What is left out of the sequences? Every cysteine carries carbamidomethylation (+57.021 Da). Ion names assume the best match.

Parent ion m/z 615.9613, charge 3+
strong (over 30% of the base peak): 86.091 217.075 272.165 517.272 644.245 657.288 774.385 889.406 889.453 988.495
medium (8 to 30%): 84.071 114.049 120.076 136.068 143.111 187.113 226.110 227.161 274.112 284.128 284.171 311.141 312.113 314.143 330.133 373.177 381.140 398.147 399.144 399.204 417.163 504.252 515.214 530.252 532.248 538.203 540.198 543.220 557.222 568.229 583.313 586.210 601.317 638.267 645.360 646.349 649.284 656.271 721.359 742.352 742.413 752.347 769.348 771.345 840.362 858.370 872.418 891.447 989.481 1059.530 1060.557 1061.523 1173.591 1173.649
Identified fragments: y6 = 645.36; y7 = 774.39; y9 = 988.50; y10 = 1059.53; b3 = 330.13; b4 = 417.16; b4-18 = 399.14; b6-18 = 656.27; b7-18 = 769.35
Best match: (+42.01)-ATDSWALAVDEQEAAVK [probable]
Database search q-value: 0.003

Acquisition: The sample analysed here came from Homo sapiens. Digestion of the proteins employed trypsin. Mass spectrometer used: TripleTOF 5600.